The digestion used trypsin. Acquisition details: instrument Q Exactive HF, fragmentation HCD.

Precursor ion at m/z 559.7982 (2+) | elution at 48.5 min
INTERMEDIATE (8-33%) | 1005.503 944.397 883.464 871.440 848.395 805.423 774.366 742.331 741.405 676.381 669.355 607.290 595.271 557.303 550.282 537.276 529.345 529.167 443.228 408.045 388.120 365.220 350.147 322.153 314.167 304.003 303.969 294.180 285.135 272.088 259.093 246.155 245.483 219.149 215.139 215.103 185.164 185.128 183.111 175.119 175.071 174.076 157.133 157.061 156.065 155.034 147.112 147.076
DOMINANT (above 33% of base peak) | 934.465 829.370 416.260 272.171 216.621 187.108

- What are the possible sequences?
  LAEEM[+15.9949]LGLAR [secure]

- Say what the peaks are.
  - 175.12: y_1 +R
- 246.16: y_2 +A
- 416.26: y_4 +GL
- 529.35: y_5 +L
- 676.38: y_6 +M[+15.9949]
- 805.42: y_7 +E
- 934.47: y_8 +E
- 1005.50: y_9 +A
- 185.13: b_2 +LA
- 314.17: b_3 +E
- 157.13: a_2
Apparently also in the isolation window: SSDSFDDAFK [z=2] - y_1 147.11, b_2 175.07, y_2 294.18, y_3 365.22, y_5 595.27, y_7 829.37, y_8 944.40